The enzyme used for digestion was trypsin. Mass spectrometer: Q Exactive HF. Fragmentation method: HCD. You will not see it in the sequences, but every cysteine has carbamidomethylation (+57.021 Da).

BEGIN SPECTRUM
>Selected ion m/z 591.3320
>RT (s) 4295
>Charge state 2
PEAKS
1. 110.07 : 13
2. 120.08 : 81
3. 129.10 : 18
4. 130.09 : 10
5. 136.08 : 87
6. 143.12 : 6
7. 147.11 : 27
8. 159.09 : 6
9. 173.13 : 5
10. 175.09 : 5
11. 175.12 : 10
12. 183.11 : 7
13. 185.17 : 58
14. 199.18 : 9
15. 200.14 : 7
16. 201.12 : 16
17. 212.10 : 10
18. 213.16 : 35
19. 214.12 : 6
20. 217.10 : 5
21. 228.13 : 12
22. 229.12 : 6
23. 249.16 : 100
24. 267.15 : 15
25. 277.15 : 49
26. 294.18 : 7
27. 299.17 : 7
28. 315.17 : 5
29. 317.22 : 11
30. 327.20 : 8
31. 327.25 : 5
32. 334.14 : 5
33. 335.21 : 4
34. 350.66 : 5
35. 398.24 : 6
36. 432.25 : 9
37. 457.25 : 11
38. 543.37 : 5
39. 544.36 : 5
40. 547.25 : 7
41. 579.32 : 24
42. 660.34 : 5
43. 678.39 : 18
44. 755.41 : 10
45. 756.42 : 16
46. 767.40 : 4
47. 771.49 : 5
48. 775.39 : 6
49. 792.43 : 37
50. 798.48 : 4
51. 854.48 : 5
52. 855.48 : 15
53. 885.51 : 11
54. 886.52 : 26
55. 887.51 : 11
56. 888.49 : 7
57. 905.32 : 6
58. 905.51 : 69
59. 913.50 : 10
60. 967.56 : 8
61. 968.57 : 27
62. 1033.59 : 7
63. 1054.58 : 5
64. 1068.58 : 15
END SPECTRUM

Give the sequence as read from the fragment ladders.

Taking the precursor at m/z 591.3320 with its charge of 2+, we get a neutral mass of 1180.649 Da.

From the C-terminus, the y series, with water plus one proton (19.018) as its origin:
y1 147.11: +128.09 = K
y3 317.22: +170.11 = a gap that fits A + V, or G + L/I (order open)
y4 432.25: +115.03 = D
y5 579.32: +147.07 = F
y6 678.39: +99.07 = V
y7 792.43: +114.04 = N
y8 905.51: +113.08 = L/I
y9 1068.58: +163.07 = Y
How far from the last y ion to MH+? 113.08 = L/I

The steps fix LYLNVFD[170.11 Da]K, where a mass stands for residues that they leave open. L stands for leucine or isoleucine, which have the same mass.

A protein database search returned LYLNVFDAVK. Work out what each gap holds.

170.11: AV, 170.106 by calculation
Its calculated mass is 1180.649 Da, and the precursor gives 1180.649.

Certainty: very high
Marked peaks:
120.08 → Imm-F
129.10 → y1-18
130.09 → y1-17
136.08 → Imm-Y
147.11 → y1
200.14 → int LN-28
214.12 → int NV
228.13 → int LN
249.16 → a2
277.15 → b2
317.22 → y3
327.20 → int LNV
334.14 → int FDA
432.25 → y4
579.32 → y5
678.39 → y6
775.39 → y7-17
792.43 → y7
887.51 → y8-18
888.49 → y8-17
905.51 → y8
1068.58 → y9